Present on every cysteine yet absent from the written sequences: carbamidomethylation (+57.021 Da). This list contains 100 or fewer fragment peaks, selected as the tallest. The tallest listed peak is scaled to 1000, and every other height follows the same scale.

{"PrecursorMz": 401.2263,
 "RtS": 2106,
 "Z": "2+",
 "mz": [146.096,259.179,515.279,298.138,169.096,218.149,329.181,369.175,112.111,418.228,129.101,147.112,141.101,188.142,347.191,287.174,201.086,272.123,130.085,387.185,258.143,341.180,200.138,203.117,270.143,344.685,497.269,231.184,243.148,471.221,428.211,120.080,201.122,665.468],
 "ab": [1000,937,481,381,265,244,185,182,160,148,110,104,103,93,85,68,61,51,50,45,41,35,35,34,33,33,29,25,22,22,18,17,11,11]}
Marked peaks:
- y1 +K, 147.112
- y2 +A, 218.149
- y3 +E, 347.191
- y4 +A, 418.228
- y5 +P, 515.279
- y5²⁺, 258.143
- b2 +(+26)-LF, 287.174
- y1-H2O, 129.101
- y1-NH3, 130.085
- y2-H2O, 200.138
- y2-NH3, 201.122
- y3-H2O, 329.181
- y5-H2O, 497.269
- a1, 112.111
- a2, 259.179
- int. PA-CO, 141.101
- int. PA, 169.096
- int. AE, 201.086
- int. AEA, 272.123
- int. PAE, 298.138
- int. PAEA, 369.175
- Imm-F, 120.080
Assignment: (+26)-LFPAEAK (more likely than not)

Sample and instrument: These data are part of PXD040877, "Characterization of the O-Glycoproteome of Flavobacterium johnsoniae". Species: Flavobacterium johnsoniae UW101. Sample conditions: strain: UW101; material: soluble fraction; extract: SDS-PAGE gel bands, trypsin digest. The protease here was trypsin. Spectra were acquired on Orbitrap Fusion Lumos.